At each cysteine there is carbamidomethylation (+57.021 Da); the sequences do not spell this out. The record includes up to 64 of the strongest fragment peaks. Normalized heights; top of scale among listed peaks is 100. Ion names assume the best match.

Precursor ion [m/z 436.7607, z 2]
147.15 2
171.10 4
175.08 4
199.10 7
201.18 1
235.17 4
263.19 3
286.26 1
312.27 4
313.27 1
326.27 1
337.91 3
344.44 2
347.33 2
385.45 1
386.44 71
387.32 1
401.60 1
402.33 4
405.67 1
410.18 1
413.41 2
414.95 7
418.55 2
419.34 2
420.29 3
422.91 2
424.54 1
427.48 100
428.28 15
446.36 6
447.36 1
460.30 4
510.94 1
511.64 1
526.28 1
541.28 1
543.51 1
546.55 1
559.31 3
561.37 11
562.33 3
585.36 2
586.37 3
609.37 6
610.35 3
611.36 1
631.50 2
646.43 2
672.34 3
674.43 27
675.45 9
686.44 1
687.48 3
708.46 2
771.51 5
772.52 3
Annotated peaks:
m/z 446.36: y(4)
m/z 561.37: y(5) +D
m/z 674.43: y(6) +L
m/z 337.91: y(6)^2
m/z 771.51: y(7) +P
m/z 386.44: y(7)^2
m/z 199.10: b(2) +TP
m/z 312.27: b(3) +L
m/z 171.10: a(2)
m/z 427.48: precursor-18^2
m/z 447.36: y(4) M+1
m/z 562.33: y(5) M+1
m/z 675.45: y(6) M+1
m/z 772.52: y(7) M+1
Proposed peptide: TPLDVSIK 90%
Error: +6.1 ppm | Matched intensity: 70% | Cleavages seen: 4 of 7 | Neutral mass: 871.507 Da

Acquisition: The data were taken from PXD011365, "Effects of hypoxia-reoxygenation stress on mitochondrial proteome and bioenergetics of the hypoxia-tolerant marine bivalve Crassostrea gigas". The origin of the sample is Magallana gigas. Sample details: material: gill mitochondria; extract: phosphoprotein-enriched mitochondrial proteins. Enzyme: trypsin. Fragment tolerance: 0.5 m/z.